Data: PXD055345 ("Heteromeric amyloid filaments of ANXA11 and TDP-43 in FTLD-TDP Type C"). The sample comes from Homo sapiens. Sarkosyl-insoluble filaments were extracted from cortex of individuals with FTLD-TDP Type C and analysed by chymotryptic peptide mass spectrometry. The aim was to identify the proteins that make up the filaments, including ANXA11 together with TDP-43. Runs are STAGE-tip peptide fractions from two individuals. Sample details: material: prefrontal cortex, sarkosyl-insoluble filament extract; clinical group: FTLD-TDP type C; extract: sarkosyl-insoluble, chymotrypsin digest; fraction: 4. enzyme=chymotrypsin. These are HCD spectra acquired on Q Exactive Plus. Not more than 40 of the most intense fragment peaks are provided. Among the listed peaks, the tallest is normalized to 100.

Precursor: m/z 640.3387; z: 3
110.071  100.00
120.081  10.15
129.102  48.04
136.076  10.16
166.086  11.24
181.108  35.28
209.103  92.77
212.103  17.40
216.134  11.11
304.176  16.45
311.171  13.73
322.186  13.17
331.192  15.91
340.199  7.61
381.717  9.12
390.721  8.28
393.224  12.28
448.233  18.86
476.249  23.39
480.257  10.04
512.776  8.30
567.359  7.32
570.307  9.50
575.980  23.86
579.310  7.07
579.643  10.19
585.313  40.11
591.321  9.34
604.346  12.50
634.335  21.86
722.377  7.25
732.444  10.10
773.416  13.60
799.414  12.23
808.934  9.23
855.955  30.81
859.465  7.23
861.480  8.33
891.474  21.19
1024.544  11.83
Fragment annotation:
y1	166.09
y4	476.25
y5	604.35
y6	732.44
y7	861.48
y8	1024.54
y8^2	512.78
y14^2	799.41
y15^2	855.96
y16^2	891.47
b2	209.10
b3	322.19
b4	393.22
b5	480.26
b7^2	340.20
b8^2	390.72
b9^2	448.23
b13^2	722.38
b3-H2O	304.18
b6-NH3	591.32
b7-H2O^2	331.19
b8-H2O^2	381.72
a2	181.11
p-H2O^3	634.34
int(PN)	212.10
int(SK)	216.13
int(PNV)	311.17
immonium H	110.07
immonium F	120.08
immonium Y	136.08
Candidate sequences:
- HALASKATDYEKKPNVF, 99%
Molecular formula: C87H135N23O26
Matched intensity: 77%
Bond coverage: 13 of 16
Protein: PH and SEC7 domain-containing protein 3 (PSD3, Q9NYI0)
Species: Homo sapiens